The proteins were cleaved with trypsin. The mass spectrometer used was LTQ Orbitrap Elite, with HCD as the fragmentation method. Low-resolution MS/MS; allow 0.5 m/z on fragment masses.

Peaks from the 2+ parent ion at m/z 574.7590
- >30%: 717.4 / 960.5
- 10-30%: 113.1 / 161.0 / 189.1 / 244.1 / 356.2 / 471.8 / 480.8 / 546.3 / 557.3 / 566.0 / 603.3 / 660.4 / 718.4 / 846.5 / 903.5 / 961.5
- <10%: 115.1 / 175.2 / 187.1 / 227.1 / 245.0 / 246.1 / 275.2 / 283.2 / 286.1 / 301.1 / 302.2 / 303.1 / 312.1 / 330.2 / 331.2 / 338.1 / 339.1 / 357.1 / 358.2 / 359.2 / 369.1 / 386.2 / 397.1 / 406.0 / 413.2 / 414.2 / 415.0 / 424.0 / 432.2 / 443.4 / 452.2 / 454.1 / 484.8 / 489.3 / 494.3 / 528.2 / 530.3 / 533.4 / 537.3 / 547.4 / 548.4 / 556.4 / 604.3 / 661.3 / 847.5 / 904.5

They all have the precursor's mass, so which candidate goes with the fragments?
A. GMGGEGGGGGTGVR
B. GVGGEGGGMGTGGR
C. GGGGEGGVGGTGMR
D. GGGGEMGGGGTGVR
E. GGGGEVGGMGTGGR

Answer: A
b and y ions matched in the spectrum: 19 for A, 2 for B, 8 for C, 11 for D and 5 for E.

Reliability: 99%
Assigned peaks:
| m/z | ion |
|---|---|
| 175.2 | y1 |
| 331.2 | y3 |
| 660.4 | y8 |
| 717.4 | y9 |
| 846.5 | y10 |
| 903.5 | y11 |
| 452.2 | y11(2+) |
| 960.5 | y12 |
| 480.8 | y12(2+) |
| 189.1 | b2 |
| 246.1 | b3 |
| 303.1 | b4 |
| 432.2 | b5 |
| 471.8 | y12-18(2+) |
| 414.2 | b5-18 |
| 528.2 | b7-18 |
| 161.0 | a2 |
| 275.2 | a4 |
| 603.3 | b8 or y7 |
| 566.0 | precursor-18(2+) |
| 661.3 | y8+i |
| 718.4 | y9+i |
| 847.5 | y10+i |
| 904.5 | y11+i |
| 961.5 | y12+i |